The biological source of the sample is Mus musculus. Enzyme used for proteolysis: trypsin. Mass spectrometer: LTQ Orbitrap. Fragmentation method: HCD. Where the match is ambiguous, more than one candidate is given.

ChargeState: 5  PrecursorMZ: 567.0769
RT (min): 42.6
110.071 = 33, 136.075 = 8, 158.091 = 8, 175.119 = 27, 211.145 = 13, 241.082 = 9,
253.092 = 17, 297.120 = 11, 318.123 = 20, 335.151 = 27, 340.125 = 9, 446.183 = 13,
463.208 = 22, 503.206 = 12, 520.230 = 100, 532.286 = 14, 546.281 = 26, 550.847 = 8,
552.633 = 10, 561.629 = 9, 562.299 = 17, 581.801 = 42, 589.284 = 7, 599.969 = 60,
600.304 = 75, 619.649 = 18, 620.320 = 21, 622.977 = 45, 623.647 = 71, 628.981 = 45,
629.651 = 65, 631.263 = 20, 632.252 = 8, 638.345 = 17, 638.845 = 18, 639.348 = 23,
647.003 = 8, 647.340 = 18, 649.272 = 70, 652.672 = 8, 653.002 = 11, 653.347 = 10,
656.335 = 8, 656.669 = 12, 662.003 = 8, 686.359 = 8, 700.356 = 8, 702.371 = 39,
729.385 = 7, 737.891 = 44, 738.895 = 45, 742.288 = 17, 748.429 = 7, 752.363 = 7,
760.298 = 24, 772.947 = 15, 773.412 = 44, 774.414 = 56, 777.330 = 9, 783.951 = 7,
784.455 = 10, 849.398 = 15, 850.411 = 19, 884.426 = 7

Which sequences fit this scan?
- (+28.03)-AK(+28.03)C(+57.02)FEK(+28.03)NEAIQAAHDSVAQEGQC(+57.02)R (90%)

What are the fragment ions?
{"110.071": "imm(H)", "158.091": "y1-NH3", "175.119": "y1", "253.092": "HD internal", "318.123": "y2-NH3", "335.151": "y2", "340.125": "HDS internal", "446.183": "y3-NH3", "463.208": "y3", "503.206": "y4-NH3", "520.230": "y4", "546.281": "b8++", "561.629": "b14+++", "581.801": "b9++", "599.969": "b15+++", "600.304": "b15+++ iso1", "628.981": "b16+++", "631.263": "y5-H2O", "632.252": "y5-NH3", "638.345": "b10++", "638.845": "b10++ iso1", "639.348": "b10++ iso2", "649.272": "y5", "662.003": "b17+++", "702.371": "b11++", "737.891": "b12++", "760.298": "y6-NH3", "773.412": "b13++", "777.330": "y6"}

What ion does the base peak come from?
The peak at m/z 520.230 belongs to y4, i.e. the last 4 residues (GQCR), charge 1+.